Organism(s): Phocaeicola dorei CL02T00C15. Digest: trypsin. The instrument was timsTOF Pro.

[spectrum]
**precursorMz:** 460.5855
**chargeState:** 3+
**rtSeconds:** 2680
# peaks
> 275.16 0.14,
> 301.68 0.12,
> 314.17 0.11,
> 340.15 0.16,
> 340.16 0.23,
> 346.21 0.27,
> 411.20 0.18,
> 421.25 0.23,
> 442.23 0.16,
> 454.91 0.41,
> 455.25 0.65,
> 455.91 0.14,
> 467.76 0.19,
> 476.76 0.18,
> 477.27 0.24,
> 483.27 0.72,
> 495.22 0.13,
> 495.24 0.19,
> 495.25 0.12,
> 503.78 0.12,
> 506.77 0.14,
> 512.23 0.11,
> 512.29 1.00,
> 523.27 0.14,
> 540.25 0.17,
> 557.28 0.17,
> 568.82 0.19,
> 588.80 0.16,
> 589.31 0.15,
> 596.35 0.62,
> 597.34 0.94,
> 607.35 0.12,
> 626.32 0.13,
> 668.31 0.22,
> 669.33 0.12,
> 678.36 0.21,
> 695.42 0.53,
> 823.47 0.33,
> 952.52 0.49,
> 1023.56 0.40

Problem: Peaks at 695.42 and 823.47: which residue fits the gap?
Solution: The residue matching the gap of 128.05 is glutamine (Q), residue mass 128.06.

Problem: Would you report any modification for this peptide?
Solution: None to report.

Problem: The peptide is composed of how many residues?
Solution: Number of residues: 13.

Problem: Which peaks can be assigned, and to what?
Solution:
y4	346.21
y5	483.27
y6	596.35
y7	695.42
y8	823.47
y9	952.52
y9^2	476.76
y10	1023.56
y10^2	512.29
y11^2	568.82
y12^2	597.34
b5	557.28
y9-H2O^2	467.76
b6-NH3	668.31
p-NH3^3	454.91
internal-IAE	314.17
internal-VLHA	421.25
internal-IAEQ	442.23
p-NH3^3+i	455.25

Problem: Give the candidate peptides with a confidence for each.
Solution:
- WGIAEQVLHAAGK (0.99)

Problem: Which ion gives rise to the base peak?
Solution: Assignment for m/z 512.29: y10^2, i.e. the last 10 residues (AEQVLHAAGK), charge 2+.

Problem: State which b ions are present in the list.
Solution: b5.